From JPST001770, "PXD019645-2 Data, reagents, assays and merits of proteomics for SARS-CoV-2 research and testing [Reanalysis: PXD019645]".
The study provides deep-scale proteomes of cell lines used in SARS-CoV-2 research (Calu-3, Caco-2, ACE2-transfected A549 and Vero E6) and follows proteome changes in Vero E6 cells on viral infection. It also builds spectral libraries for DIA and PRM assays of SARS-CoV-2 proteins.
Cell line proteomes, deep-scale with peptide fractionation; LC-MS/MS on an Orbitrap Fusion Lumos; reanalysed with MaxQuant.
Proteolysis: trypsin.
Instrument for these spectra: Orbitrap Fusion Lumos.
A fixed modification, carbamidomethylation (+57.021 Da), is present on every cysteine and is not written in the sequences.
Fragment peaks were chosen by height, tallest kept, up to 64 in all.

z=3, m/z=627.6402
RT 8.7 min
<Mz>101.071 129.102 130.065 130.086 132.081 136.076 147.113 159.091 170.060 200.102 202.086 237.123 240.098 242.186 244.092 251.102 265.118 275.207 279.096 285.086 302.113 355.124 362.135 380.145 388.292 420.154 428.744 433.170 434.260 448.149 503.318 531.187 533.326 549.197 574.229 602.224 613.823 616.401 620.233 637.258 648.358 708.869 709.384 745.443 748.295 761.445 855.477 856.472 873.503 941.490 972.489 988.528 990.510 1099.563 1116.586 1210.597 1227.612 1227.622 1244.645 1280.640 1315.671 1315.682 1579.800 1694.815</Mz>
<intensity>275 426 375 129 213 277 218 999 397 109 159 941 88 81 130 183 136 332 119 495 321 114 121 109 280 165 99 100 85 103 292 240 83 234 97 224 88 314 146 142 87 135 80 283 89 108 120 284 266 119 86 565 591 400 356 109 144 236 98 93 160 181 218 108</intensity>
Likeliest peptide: WDYTAQQDQELDIKK [99%]
PTMs: none | Monoisotopic mass: 1879.8952 Da | Precursor mass error: +1.9 ppm | Share of listed intensity explained: 65% | Bond coverage: 14 of 14
Matched peaks: Q immonium = 101.07, y(1)-H2O = 129.10, y(1)-NH3 = 130.09, Y immonium = 136.08, y(1) = 147.11, W immonium = 159.09, internal AQ = 200.10, internal YT-CO = 237.12, internal IK = 242.19, internal QD = 244.09, internal DY-CO = 251.10, internal YT = 265.12, y(2) = 275.21, internal DY = 279.10, b(2) = 302.11, internal DYT-H2O = 362.14, internal DYT = 380.15, y(3) = 388.29, y(7)-NH3++ = 428.74, y(4) = 503.32, y(10)-H2O++ = 613.82, y(5) = 616.40, b(5) = 637.26, y(12)++ = 708.87, y(6) = 745.44, b(6)-NH3 = 748.30, y(7)-NH3 = 856.47, y(7) = 873.50, y(8) = 988.53, y(9)-NH3 = 1099.56, y(9) = 1116.59, y(10)-NH3 = 1227.62, y(10) = 1244.65, y(11) = 1315.68, y(13) = 1579.80, y(14) = 1694.82